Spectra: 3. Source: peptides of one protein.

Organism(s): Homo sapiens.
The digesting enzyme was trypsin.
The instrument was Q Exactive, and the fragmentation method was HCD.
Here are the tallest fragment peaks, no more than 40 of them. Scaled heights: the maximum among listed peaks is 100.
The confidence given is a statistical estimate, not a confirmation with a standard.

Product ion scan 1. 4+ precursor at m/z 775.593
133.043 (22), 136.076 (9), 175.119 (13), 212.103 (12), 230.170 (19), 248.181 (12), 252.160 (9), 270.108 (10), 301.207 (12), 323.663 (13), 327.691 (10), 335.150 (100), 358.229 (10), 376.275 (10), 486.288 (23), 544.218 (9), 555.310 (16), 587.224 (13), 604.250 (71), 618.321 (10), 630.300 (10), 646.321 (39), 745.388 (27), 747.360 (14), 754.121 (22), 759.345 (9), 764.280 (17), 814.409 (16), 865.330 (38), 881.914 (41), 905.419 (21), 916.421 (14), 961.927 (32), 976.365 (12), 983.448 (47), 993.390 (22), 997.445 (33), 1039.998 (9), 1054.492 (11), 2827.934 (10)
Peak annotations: 175.119 y1, 335.150 y2, 604.250 y5, 764.280 y6, 865.330 y7, 993.390 y8, 301.207 b1, 358.229 b2, 486.288 b3, 646.321 b4, 745.388 b5, 905.419 b6, 747.360 b11^2+, 881.914 b14^2+, 961.927 b15^2+, 997.445 b16^2+, 587.224 y5-NH3, 976.365 y8-NH3, 618.321 a4, 270.108 internal GPD, 133.043 imm. C(cam), 230.170 intact tag
Peptide matches:
#1 (+229.16)-AGQC(+57.02)VC(+57.02)VEGFRGPDC(+57.02)AIQTC(+57.02)PGDC(+57.02)R [99%]

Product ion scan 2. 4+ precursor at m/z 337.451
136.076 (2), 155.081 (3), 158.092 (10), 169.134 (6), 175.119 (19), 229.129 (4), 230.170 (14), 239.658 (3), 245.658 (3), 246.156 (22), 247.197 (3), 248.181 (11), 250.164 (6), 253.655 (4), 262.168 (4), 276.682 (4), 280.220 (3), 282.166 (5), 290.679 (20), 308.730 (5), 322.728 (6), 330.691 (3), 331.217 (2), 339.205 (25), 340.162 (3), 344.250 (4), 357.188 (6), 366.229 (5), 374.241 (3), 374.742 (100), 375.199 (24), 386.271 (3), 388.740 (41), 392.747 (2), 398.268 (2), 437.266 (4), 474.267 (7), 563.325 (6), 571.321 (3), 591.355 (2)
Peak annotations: 175.119 y1, 246.156 y2, 375.199 y3, 474.267 y4, 571.321 y5, 386.271 b1, 262.168 b2^2+, 290.679 b3^2+, 339.205 b4^2+, 388.740 b5^2+, 437.266 b6^2+, 158.092 y1-NH3, 229.129 y2-NH3, 357.188 y3-H2O, 253.655 b2-NH3^2+, 563.325 b3-NH3, 282.166 b3-NH3^2+, 330.691 b4-NH3^2+, 155.081 internal GP, 230.170 intact tag
Peptide matches:
#1 (+229.16)-RHGPVPVEAR [99%]

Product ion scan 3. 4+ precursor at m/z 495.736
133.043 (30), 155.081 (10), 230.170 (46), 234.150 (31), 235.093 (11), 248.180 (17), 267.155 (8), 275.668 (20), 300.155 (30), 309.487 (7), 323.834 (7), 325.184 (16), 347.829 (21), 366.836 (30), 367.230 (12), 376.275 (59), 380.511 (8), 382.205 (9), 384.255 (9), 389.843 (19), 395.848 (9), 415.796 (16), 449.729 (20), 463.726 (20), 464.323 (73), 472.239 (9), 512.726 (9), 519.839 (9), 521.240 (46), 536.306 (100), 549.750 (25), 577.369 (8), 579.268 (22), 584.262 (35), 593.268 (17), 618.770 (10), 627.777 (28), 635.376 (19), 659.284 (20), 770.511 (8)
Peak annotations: 376.275 y1, 536.306 y2, 635.376 y3, 463.726 b6^2+, 309.487 b6^3+, 521.240 b7^2+, 347.829 b7^3+, 549.750 b8^2+, 366.836 b8^3+, 593.268 b9^2+, 395.848 b9^3+, 512.726 b7-NH3^2+, 584.262 b9-H2O^2+, 133.043 imm. C(cam), 230.170 intact tag
Peptide matches:
#1 (+229.16)-GRGEC(+57.02)HDGSC(+57.02)VC(+57.02)K(+229.16) [99%]

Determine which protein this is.
Tenascin-X (TNXB, P22105).